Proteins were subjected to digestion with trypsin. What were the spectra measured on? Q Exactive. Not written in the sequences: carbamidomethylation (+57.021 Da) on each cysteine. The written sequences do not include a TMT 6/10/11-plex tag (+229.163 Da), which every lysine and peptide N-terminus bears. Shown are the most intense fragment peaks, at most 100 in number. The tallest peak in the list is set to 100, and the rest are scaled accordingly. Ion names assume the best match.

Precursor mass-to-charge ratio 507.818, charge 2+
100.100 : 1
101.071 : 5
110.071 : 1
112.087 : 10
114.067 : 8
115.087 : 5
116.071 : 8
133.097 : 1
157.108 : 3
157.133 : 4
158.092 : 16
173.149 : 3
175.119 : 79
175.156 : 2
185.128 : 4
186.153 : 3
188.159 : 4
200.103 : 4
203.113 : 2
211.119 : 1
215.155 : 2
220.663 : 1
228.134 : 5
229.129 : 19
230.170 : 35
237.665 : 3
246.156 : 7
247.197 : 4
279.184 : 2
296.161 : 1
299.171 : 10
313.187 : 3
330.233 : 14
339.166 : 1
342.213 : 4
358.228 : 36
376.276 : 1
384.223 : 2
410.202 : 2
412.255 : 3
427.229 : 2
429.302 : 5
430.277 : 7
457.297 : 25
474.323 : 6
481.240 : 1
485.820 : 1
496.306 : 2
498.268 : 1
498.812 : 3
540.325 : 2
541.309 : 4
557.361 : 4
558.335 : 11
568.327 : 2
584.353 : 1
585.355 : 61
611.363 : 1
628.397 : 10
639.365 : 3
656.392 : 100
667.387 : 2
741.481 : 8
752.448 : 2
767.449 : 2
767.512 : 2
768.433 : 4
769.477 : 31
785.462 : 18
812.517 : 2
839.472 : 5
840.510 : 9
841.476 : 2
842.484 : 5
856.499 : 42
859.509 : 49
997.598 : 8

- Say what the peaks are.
  Q immonium at 101.071, R-NH3 immonium at 112.087, y1-H2O+ at 157.108, AI-CO internal at 157.133, y1-NH3+ at 158.092, y1+ at 175.119, AI internal at 185.128, QA internal at 200.103, VQ internal at 228.134, y2-NH3+ at 229.129, cleaved tag at 230.170, y2+ at 246.156, VQA internal at 299.171, QAI internal at 313.187, a1+ at 330.233, y3-NH3+ at 342.213, b1+ at 358.228, QAIA internal at 384.223, VQAI internal at 412.255, a2+ at 429.302, y4+ at 430.277, b2+ at 457.297, parent-H2O++ at 498.812, y5-NH3+ at 541.309, a3+ at 557.361, y5+ at 558.335, b3-NH3+ at 568.327, b3+ at 585.355, a4+ at 628.397, b4-NH3+ at 639.365, b4+ at 656.392, a5+ at 741.481, b5-NH3+ at 752.448, b5+ at 769.477, a6+ at 812.517, b6+ at 840.510

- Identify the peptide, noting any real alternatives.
  QVQAIAR - high

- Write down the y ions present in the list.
  y1, y2, y4 and y5.

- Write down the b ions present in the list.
  b1, b2, b3, b4, b5 and b6.

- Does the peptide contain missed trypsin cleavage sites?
  No missed cleavages.

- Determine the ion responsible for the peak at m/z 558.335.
  What appears at m/z 558.335 is y5+, namely the last 5 residues (QAIAR), charge 1+.